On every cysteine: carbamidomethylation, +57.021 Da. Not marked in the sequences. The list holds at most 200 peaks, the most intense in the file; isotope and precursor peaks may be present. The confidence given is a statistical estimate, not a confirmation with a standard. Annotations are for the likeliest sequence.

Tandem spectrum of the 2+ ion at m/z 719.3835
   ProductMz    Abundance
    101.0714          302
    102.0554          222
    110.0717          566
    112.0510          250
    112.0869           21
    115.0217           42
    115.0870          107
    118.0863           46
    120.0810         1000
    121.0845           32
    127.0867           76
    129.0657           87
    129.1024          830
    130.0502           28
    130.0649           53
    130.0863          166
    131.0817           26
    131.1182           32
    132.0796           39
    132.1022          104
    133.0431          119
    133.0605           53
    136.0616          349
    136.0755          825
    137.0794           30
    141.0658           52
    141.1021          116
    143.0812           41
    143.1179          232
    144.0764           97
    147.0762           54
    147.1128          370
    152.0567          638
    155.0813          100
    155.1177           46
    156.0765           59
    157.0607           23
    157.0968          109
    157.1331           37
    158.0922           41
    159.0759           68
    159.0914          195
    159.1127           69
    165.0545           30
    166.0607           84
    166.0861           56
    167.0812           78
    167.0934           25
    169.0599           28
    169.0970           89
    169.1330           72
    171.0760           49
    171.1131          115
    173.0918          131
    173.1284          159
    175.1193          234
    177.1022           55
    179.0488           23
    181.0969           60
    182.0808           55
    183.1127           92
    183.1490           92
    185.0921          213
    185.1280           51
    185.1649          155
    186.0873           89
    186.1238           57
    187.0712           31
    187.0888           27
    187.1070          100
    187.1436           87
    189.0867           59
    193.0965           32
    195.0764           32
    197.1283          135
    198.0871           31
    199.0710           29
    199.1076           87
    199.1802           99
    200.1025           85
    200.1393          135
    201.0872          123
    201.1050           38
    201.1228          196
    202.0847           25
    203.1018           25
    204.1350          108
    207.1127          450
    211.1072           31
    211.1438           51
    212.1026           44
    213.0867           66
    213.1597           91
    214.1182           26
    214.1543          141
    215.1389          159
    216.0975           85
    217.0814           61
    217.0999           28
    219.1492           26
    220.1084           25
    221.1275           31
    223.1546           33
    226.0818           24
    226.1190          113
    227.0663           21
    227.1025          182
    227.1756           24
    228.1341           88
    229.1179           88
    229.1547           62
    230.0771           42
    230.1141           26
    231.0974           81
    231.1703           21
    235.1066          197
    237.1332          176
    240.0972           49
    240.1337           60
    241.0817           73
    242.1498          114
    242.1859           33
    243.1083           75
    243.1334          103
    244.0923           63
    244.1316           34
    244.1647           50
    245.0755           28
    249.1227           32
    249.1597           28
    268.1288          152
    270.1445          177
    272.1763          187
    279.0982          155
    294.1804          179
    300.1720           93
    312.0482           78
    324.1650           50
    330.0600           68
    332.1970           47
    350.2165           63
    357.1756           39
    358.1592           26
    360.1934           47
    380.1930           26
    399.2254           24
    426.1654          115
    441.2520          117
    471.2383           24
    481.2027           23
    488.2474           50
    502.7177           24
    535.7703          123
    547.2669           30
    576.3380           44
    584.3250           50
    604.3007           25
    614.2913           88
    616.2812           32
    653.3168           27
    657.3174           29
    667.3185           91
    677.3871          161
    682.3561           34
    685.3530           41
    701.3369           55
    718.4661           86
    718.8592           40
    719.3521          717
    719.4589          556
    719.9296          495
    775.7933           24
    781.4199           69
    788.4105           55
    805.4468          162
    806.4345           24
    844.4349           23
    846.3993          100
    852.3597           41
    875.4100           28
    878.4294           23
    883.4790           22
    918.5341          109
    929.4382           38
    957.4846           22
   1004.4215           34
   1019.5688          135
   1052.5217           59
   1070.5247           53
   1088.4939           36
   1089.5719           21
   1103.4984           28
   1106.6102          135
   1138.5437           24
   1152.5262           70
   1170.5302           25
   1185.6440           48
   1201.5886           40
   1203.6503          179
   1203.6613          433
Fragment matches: 101.0714 (imm Q), 120.0810 (imm F), 121.0845 (imm F 13C), 129.1024 (y1-H2O), 130.0863 (y1-NH3), 147.1128 (y1), 198.0871 (internal GTG-H2O), 207.1127 (a2), 216.0975 (internal GTG), 217.0999 (internal GTG 13C), 235.1066 (b2), 242.1859 (y2-H2O), 399.2254 (internal PSTL), 576.3380 (y6), 677.3871 (y7), 788.4105 (y8-NH3), 805.4468 (y8), 844.4349 (b8-H2O), 918.5341 (y9), 1019.5688 (y10), 1089.5719 (y11-NH3), 1106.6102 (y11), 1185.6440 (y12-H2O), 1203.6613 (y12)
Possible sequences:
1) SFPSTLQTGTGTLK, probability 95%
Chemical formula: C63H104N16O22; Intensity explained: 23%; Bonds covered: 8 of 13; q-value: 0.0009; Protein: Puromycin-sensitive aminopeptidase (Npepps, Q11011); Organism: Mus musculus; Precursor neutral mass: 1436.752 Da; Stretches of unproven order: S1-F2, G9-L13

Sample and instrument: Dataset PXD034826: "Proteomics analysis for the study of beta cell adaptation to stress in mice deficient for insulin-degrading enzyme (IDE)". Sample: Mus musculus. The study asks how deficiency of insulin-degrading enzyme (IDE) affects protein homeostasis and the unfolded protein response in pancreatic beta cells. Islets from three IDE knockout and three wild-type non-obese diabetic (NOD) mice were compared by label-free proteomics, each sample injected three times. Sample details: strain: NOD; material: pancreatic islets. The proteins underwent trypsin digestion. Instrument of acquisition: timsTOF. These are deconvoluted peaks, so an ion of higher charge, the precursor included, can appear at its 1+ m/z.